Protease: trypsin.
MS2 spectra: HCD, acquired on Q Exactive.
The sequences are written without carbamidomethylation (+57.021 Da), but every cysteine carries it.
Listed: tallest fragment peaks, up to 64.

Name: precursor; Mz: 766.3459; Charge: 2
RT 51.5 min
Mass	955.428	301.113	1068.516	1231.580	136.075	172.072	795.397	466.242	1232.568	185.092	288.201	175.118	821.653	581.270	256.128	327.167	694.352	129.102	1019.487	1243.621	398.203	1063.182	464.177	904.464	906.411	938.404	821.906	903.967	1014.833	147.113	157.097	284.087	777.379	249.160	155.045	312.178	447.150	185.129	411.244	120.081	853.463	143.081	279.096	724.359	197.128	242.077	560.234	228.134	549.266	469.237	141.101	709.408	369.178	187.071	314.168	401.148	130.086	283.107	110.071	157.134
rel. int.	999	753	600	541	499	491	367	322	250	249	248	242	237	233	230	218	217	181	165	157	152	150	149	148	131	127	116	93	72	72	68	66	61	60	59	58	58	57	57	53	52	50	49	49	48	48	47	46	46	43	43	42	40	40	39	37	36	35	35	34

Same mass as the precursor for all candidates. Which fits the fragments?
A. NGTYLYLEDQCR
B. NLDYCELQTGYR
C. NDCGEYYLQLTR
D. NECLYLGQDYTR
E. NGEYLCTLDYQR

Choice E (NGEYLCTLDYQR). Matches (b and y ions) = 3 for A, 2 for B, 1 for C, 1 for D and 12 for E.

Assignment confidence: 99%
Interpreted peaks: 175.118 is y1, 466.242 is y3, 581.270 is y4, 694.352 is y5, 795.397 is y6, 398.203 is y6++, 955.428 is y7, 1068.516 is y8, 1231.580 is y9, 172.072 is b2, 301.113 is b3, 464.177 is b4, 777.379 is y6-H2O, 938.404 is y7-NH3, 155.045 is b2-NH3, 283.107 is b3-H2O, 284.087 is b3-NH3, 447.150 is b4-NH3, 560.234 is b5-NH3, 187.071 is internal-GE, 279.096 is internal-DY, 136.075 is imm(Y)